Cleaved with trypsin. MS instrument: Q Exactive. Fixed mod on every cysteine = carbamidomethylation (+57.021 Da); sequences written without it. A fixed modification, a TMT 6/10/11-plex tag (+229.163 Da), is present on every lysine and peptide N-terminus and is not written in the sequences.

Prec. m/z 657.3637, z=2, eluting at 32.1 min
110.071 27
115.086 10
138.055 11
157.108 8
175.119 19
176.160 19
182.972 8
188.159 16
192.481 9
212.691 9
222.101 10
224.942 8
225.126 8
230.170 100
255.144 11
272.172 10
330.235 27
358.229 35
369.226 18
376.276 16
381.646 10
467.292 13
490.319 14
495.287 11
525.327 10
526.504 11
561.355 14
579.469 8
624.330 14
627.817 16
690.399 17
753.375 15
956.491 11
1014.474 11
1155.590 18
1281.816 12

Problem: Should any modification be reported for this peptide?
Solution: Nope.

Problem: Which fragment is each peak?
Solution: 230.170 (tag ion), 358.229 (b1), 330.235 (a1), 110.071 (imm(H)), 690.399 (y4), 376.276 (y1), 753.375 (b4), 561.355 (y3), 490.319 (y2), 624.330 (b3), 467.292 (a2), 495.287 (b2)

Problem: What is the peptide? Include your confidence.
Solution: QHEEANK
Confidence: 99%

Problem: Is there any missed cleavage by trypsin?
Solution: Missed cleavages: none.

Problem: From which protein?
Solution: PC4 and SFRS1-interacting protein (PSIP1, O75475), residues 449 to 455.

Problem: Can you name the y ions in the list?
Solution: y1, y2, y3 and y4.

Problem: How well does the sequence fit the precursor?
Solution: Calculated m/z: 657.3643; error: -1.0 ppm.